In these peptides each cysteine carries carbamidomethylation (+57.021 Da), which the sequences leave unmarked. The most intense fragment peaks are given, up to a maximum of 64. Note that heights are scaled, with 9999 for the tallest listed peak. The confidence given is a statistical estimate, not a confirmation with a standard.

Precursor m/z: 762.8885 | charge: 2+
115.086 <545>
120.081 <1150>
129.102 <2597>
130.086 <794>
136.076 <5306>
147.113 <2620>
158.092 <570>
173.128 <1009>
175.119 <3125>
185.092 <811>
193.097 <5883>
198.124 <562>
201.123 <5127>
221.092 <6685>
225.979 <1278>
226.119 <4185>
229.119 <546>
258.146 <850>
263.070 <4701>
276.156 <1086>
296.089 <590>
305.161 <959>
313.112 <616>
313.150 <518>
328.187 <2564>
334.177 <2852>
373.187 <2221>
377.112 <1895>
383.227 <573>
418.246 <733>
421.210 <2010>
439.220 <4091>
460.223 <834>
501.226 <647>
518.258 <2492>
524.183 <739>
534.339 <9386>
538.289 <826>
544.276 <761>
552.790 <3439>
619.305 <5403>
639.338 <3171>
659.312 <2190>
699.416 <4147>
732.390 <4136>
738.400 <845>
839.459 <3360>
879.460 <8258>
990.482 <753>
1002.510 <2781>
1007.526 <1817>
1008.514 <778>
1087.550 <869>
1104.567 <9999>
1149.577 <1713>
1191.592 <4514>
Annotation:
147.113: y1
276.156: y2
619.305: y5
732.390: y6
879.460: y7
1104.567: y9
552.790: y9^2
1191.592: y10
221.092: b2
334.177: b3
421.210: b4
518.258: b5
1007.526: b9
129.102: y1-H2O
130.086: y1-NH3
258.146: y2-H2O
501.226: y4-NH3
1087.550: y9-NH3
544.276: y9-NH3^2
990.482: b9-NH3
193.097: a2
173.128: internal IS-CO
185.092: internal SP
198.124: internal PQ-CO
201.123: internal IS
226.119: internal PQ
313.150: internal SPQ
373.187: internal PQF
460.223: internal SPQF
120.081: imm F
136.076: imm Y
Peptide candidates: {"GYISPQFITNQEK": "almost certain, 99%"}
Modifications: none
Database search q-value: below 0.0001
Organism: Solanum lycopersicum

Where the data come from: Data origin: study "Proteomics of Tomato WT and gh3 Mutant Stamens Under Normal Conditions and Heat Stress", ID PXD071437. The sample under study is from Solanum lycopersicum. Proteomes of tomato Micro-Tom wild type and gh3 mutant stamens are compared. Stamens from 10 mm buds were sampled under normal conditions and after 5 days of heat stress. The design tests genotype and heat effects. The sample: strain: Micro-Tom; material: stamens from 10 mm floral buds. The proteins underwent trypsin digestion. The instrument used was Q Exactive.